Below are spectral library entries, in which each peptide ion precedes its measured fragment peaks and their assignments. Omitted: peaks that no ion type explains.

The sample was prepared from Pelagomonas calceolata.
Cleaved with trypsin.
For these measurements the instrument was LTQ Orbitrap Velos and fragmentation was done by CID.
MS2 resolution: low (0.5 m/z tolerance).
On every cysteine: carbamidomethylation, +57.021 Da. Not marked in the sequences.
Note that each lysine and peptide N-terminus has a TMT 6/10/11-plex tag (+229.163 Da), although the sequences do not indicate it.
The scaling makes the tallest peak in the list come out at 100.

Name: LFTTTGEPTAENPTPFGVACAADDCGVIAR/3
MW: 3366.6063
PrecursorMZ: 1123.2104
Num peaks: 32
359.2 18 y3
675.4 12 y6
790.5 10 y7
795.0 10 b13^2+
840.0 49 y16^2+
905.4 30 y8
906.4 16 y8 iso1
939.3 60 y18^2+
967.6 9 b16^2+
976.5 21 y9
979.5 100 b7
980.5 46 b7 iso1
996.3 71 b17^2+ or y19^2+
1036.7 8 b18-H2O^2+
1045.5 12 b18^2+
1047.5 24 y10
1207.5 33 y11
1208.6 21 y11 iso1
1232.3 20 b22^2+
1248.7 17 b10
1249.7 12 b10 iso1
1278.8 49 y12
1279.6 26 y12 iso1
1377.7 49 b11 or y13
1434.7 15 y14
1491.8 62 b12
1492.8 33 b12 iso1
1505.1 18 b27^2+
1561.7 9 b28^2+
1678.7 29 y16
1689.9 43 b14
1690.9 21 b14 iso1
How sure: 99%